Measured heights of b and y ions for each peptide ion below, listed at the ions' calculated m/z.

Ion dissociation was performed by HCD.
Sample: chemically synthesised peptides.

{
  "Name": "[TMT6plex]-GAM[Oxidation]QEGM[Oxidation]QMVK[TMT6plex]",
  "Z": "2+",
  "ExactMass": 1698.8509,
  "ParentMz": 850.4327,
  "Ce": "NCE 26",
  "masses": [287.192, 358.229, 376.276, 475.344, 505.264, 606.385, 633.323, 734.443, 762.365, 938.500, 966.422, 1067.543, 1195.601, 1225.521, 1324.590, 1342.637],
  "heights": [7.0, 17.0, 100.0, 24.0, 15.0, 12.0, 14.0, 9.0, 41.0, 35.0, 5.0, 12.0, 10.0, 12.0, 33.0, 10.0],
  "label": ["b1", "b2", "y1", "y2", "b3", "y3", "b4", "y4", "b5", "y6", "b7", "y7", "y8", "b9", "b10", "y9"]
}

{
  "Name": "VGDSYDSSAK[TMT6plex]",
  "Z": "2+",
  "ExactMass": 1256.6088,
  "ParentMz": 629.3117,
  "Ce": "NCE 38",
  "masses": [157.097, 272.124, 359.156, 376.276, 447.313, 534.345, 621.377, 736.404, 899.467, 986.499, 1101.526, 1158.548],
  "heights": [15.0, 24.0, 10.0, 50.0, 48.0, 58.0, 100.0, 96.0, 25.0, 12.0, 3.0, 3.0],
  "label": ["b2", "b3", "b4", "y1", "y2", "y3", "y4", "y5", "y6", "y7", "y8", "y9"]
}

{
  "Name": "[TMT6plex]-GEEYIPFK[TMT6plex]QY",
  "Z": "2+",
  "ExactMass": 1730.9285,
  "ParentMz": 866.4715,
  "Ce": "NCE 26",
  "masses": [416.234, 545.277, 667.398, 708.340, 711.905, 775.935, 821.424, 911.519, 1024.603, 1065.545, 1187.666, 1316.709],
  "heights": [7.0, 14.0, 7.0, 26.0, 33.0, 38.0, 76.0, 100.0, 13.0, 4.0, 14.0, 11.0],
  "label": ["b2", "b3", "y3", "b4", "b8++", "b9++", "b5", "y5", "y6", "b7", "y7", "y8"]
}

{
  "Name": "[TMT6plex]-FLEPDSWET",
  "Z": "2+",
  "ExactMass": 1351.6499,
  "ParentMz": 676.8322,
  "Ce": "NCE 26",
  "masses": [120.066, 249.108, 377.239, 490.323, 619.365, 734.299, 831.445, 918.477, 1104.556, 1233.599],
  "heights": [4.0, 6.0, 3.0, 6.0, 60.0, 4.0, 45.0, 100.0, 63.0, 5.0],
  "label": ["y1", "y2", "b1", "b2", "b3", "y6", "b5", "b6", "b7", "b8"]
}

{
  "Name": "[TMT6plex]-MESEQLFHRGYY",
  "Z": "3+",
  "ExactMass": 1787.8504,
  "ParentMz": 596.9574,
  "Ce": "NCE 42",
  "masses": [182.081, 348.167, 361.211, 421.701, 490.253, 558.267, 577.285, 616.303, 695.326, 706.328, 834.386, 842.394, 947.471, 955.478, 1083.537, 1094.539],
  "heights": [9.0, 7.0, 37.0, 2.0, 90.0, 22.0, 85.0, 3.0, 57.0, 100.0, 64.0, 70.0, 11.0, 29.0, 6.0, 4.0],
  "label": ["y1", "y5++", "b1", "y6++", "b2", "y4", "b3", "b8++", "y5", "b4", "b5", "y6", "b6", "y7", "y8", "b7"]
}

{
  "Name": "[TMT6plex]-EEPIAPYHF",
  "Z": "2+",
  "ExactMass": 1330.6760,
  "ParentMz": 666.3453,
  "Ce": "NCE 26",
  "masses": [303.145, 359.213, 488.255, 563.261, 583.806, 698.392, 769.429, 844.435, 866.482, 1029.545],
  "heights": [50.0, 6.0, 18.0, 46.0, 62.0, 29.0, 90.0, 10.0, 7.0, 100.0],
  "label": ["y2", "b1", "b2", "y4", "b8++", "b4", "b5", "y7", "b6", "b7"]
}

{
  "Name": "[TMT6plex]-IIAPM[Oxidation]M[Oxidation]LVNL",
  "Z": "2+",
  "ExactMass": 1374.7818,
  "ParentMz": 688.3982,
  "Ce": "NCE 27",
  "masses": [246.145, 343.254, 345.213, 456.338, 527.375, 771.464, 849.421, 918.499, 1031.583, 1130.651],
  "heights": [44.0, 4.0, 12.0, 24.0, 100.0, 40.0, 8.0, 44.0, 28.0, 40.0],
  "label": ["y2", "b1", "y3", "b2", "b3", "b5", "y7", "b6", "b7", "b8"]
}

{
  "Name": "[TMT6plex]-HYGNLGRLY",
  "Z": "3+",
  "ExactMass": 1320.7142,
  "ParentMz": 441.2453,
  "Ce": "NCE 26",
  "masses": [182.081, 184.118, 265.650, 294.161, 295.165, 311.190, 351.182, 367.229, 407.724, 436.235, 451.266, 508.288, 514.285, 530.292, 570.827, 587.314, 621.372, 701.357, 735.415, 792.436, 955.500],
  "heights": [14.0, 13.0, 13.0, 33.0, 3.0, 5.0, 48.0, 100.0, 7.0, 6.0, 4.0, 84.0, 6.0, 7.0, 2.0, 13.0, 37.0, 38.0, 39.0, 40.0, 5.0],
  "label": ["y1", "b1++", "b2++", "b3++", "y2", "y5++", "b4++", "b1", "b5++", "b6++", "y3", "y4", "b7++", "b2", "b8++", "b3", "y5", "b4", "y6", "y7", "y8"]
}

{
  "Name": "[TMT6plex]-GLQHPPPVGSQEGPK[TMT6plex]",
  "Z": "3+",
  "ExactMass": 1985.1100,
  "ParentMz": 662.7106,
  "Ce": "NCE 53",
  "masses": [237.168, 287.192, 333.200, 376.276, 381.727, 400.276, 473.328, 528.334, 530.350, 659.393, 665.393, 931.505],
  "heights": [2.0, 62.0, 7.0, 19.0, 2.0, 93.0, 17.0, 100.0, 20.0, 5.0, 11.0, 3.0],
  "label": ["y2++", "b1", "b4++", "y1", "b5++", "b2", "y2", "b3", "y3", "y4", "b4", "y7"]
}